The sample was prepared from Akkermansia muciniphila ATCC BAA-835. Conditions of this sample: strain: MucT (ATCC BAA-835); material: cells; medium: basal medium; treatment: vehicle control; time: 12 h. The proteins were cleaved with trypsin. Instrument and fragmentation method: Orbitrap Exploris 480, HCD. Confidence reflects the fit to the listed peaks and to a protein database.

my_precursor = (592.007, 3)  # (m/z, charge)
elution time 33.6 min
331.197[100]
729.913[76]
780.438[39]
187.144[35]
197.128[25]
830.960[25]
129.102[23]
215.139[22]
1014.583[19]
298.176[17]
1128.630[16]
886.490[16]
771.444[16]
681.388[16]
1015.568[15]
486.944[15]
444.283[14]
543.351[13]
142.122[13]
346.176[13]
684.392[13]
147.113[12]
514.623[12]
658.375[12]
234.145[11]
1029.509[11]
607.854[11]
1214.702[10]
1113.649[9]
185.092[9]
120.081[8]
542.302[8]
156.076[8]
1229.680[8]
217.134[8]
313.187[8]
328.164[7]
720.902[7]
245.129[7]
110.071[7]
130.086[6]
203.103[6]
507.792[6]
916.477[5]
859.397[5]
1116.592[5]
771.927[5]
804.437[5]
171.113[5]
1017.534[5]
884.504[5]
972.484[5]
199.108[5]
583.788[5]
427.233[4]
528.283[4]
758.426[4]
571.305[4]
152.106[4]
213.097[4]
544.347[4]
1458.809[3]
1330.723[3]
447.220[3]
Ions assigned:
y1+: 147.113
y2+: 234.145
y3+: 331.197
y4+: 444.283
y5+: 543.351
y6+: 658.375
y8+: 886.490
y9+: 1014.583
y9++: 507.792
y10+: 1113.649
y11+: 1214.702
y11++: 607.854
y12++: 681.388
y13+: 1458.809
y13++: 729.913
y13+++: 486.944
y14++: 780.438
y15++: 830.960
b2+: 215.139
b12+: 1330.723
y1-H2O+: 129.102
y1-NH3+: 130.086
y3-H2O+: 313.187
y13-H2O++: 720.902
y14-NH3++: 771.927
b2-H2O+: 197.128
b3-H2O+: 298.176
b5-H2O+: 542.302
a2+: 187.144
int(TP-CO): 171.113
int(PS): 185.092
int(TP): 199.108
int(TT): 203.103
int(PF-CO): 217.134
int(PF): 245.129
int(TPF-H2O): 328.164
int(TPF): 346.176
int(TTPF): 447.220
imm(F): 120.081
Match: ITTPFTVKDIDVLPSK (99%)
Molecular formula: C82H136N18O25
Theoretical neutral mass: 1772.9924 Da
Bonds covered: 14 of 15
Protein match: Lipoprotein (Amuc_1486, B2UL35)
Position in protein: 89-104
Observed mass: 1772.999 Da
Stretches of unproven order: D9-I10